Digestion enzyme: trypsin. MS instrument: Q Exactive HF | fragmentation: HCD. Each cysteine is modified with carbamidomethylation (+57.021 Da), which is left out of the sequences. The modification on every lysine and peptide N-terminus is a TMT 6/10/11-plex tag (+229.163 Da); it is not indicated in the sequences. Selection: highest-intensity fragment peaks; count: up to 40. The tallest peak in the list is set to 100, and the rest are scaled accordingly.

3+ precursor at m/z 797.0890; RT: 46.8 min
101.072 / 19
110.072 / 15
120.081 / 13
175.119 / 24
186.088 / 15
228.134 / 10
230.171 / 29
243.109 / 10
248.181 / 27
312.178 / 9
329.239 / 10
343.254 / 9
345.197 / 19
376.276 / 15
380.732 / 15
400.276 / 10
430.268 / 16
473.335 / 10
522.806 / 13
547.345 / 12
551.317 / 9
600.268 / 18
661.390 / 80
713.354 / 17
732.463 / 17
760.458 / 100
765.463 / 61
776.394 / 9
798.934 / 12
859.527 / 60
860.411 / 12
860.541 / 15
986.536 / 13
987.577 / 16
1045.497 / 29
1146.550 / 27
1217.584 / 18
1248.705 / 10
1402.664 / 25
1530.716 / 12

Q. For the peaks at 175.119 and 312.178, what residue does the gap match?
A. That is a gap of 137.059, so it matches histidine (H) (residue mass 137.059).

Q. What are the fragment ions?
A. y1 +R = 175.119, y2 +H = 312.178, y4 +CQ = 600.268, y5 +L = 713.354, y6 +F = 860.411, y8 +GQ = 1045.497, y9 +T = 1146.550, y10 +A = 1217.584, y13 +GGA = 1402.664, y14 +Q = 1530.716, b2 +GL = 400.276, b3 +F = 547.345, b4 +N = 661.390, b5 +V = 760.458, b6 +V = 859.527, b7 +Q = 987.577, a5 = 732.463, internal QG = 186.088, internal VQ = 228.134, internal QGG = 243.109, imm Q = 101.072, imm H = 110.072, imm F = 120.081, whole tag = 230.171

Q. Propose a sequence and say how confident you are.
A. GLFNVVQGGAATGQFLCQHR
Est. probability: 98%

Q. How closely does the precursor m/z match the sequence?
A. Taking 797.0847 as the calculated m/z, the error equals +5.4 ppm.